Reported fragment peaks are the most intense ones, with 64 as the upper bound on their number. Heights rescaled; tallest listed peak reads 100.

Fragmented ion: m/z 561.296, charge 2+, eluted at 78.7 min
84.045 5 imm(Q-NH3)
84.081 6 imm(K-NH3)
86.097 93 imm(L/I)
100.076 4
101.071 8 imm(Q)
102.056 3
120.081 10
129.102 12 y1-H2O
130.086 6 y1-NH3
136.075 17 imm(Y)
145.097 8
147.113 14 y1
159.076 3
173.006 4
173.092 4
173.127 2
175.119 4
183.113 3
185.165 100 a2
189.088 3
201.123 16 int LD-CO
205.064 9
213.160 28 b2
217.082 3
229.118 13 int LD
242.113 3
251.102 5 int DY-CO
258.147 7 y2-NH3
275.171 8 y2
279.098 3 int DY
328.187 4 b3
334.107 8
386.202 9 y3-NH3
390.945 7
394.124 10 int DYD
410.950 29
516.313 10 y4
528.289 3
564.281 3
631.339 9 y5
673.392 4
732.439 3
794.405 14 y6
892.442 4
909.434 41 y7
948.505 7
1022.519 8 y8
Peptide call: VLDYDLQQK [near certain, 99%]
Modified residues: none | Chemical formula: C50H80N12O17 | Share of listed intensity explained: 77% | Bond coverage: 7 of 8 | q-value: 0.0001 | Protein match: inositol-3-phosphate synthase (THAPSDRAFT_36788, B8CA22) | Protein positions: 156-164

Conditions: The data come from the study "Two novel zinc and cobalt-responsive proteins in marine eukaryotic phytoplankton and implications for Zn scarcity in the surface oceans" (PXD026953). Conditions of this sample: organism: Thalassiosira pseudonana; strain: CCMP1335; material: whole cells; treatment: zinc added (no cobalt); time: log phase; medium: EDTA-buffered trace metal seawater medium. Proteins were proteolysed with trypsin. Spectrometer: Q Exactive.